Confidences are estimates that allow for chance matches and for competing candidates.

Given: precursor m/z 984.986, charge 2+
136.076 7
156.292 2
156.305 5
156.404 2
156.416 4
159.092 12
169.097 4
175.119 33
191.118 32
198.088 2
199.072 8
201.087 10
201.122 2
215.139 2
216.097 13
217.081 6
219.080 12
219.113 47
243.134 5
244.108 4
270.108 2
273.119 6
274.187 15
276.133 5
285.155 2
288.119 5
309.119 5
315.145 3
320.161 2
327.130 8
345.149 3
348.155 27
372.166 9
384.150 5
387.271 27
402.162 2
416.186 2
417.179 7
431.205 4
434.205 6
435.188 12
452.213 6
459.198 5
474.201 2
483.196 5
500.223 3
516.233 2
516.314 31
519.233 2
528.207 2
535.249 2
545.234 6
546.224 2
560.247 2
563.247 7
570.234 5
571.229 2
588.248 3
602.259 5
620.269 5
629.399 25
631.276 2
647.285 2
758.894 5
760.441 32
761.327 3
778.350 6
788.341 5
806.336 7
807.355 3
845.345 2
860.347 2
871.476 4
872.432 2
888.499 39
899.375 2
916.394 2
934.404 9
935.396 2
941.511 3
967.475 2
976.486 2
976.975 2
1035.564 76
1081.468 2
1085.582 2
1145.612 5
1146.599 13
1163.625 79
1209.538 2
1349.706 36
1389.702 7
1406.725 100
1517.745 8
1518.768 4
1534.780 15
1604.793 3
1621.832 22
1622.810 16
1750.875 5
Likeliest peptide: FAESQGWQFQMLELVR
Estimated probability: 0.99
Modifications: none; Theoretical neutral mass: 1967.9564 Da; Matched intensity: 85%; Backbone bonds with an ion: 14 of 15; From protein: Peptide chain release factor 1 (prfA, A1B0G1); Observed mass: 1967.957 Da; Residues the ladder does not order: F1-A2
Identified fragments:
159.092	immonium W
175.119	y1
191.118	a2
198.088	internal SQ-H2O
199.072	internal ES-H2O
201.087	internal AE
215.139	internal LE-CO
216.097	internal SQ
217.081	internal ES
219.113	b2
243.134	internal LE
244.108	internal GW
270.108	internal AES-H2O
273.119	internal SQG
274.187	y2
276.133	internal QF
288.119	internal AES
315.145	internal WQ
320.161	a3
348.155	b3
372.166	internal QGW
387.271	y3
402.162	internal ESQG
417.179	b4-H2O
435.188	b4
459.198	internal SQGW
500.223	internal QGWQ
516.314	y4
519.233	internal GWQF
535.249	a5
545.234	b5-H2O
546.224	b5-NH3
563.247	b5
602.259	b6-H2O
620.269	b6
629.399	y5
758.894	y12-H2O^2+
760.441	y6
778.350	a7
788.341	b7-H2O
806.336	b7
871.476	y7-NH3
888.499	y7
916.394	b8-H2O
934.404	b8
1035.564	y8
1081.468	b9
1145.612	y9-H2O
1146.599	y9-NH3
1163.625	y9
1209.538	b10
1349.706	y10
1389.702	y11-NH3
1406.725	y11
1517.745	y12-NH3
1534.780	y12
1604.793	y13-NH3
1621.832	y13
1750.875	y14

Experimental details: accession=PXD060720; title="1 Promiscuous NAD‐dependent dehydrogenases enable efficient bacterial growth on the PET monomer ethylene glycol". Material from Paracoccus denitrificans SD1 was analysed. Enzyme: trypsin. Instrument and fragmentation method: Orbitrap Exploris 480, HCD.